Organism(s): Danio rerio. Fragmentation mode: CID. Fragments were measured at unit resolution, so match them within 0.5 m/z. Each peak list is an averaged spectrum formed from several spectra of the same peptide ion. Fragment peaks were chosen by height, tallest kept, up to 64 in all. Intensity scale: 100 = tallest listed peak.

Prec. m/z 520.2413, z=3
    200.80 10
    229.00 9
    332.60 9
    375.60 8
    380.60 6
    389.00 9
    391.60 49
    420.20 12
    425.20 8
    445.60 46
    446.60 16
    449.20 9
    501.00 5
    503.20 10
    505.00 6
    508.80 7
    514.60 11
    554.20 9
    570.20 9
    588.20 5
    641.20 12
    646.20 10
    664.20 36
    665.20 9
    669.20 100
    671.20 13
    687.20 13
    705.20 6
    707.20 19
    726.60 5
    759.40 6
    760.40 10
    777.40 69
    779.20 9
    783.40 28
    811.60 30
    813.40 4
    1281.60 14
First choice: GQAYDELLDEFMK (0.99)
Modified residues: none; Molecular formula: C69H103N15O24S; Explained intensity: 73%; Backbone bonds with an ion: 9 of 12; Residues whose order the peaks leave open: G1-Q2, A3-Y4, D5-E6
Marked peaks:
    200.80 10 "?"
    229.00 9 "a3"
    332.60 9 "b6(2+)"
    375.60 8 "?"
    380.60 6 "?"
    389.00 9 "b7(2+)"
    391.60 49 "y6(2+)"
    420.20 12 "b4"
    425.20 8 "y3"
    445.60 46 "b8(2+)"
    446.60 16 "?"
    449.20 9 "?"
    501.00 5 "?"
    503.20 10 "b9(2+)"
    505.00 6 "?"
    508.80 7 "?"
    514.60 11 "p-18(3+)"
    554.20 9 "y4"
    570.20 9 "y9(2+)"
    588.20 5 "?"
    641.20 12 "b11(2+)"
    646.20 10 "b6-18"
    664.20 36 "b6"
    665.20 9 "b6 isotope"
    669.20 100 "y5"
    671.20 13 "?"
    687.20 13 "y11(2+)"
    705.20 6 "?"
    707.20 19 "b12(2+)"
    726.60 5 "?"
    759.40 6 "b7-18"
    760.40 10 "?"
    777.40 69 "b7"
    779.20 9 "?"
    783.40 28 "?"
    811.60 30 "?"
    813.40 4 "?"
    1281.60 14 "b11"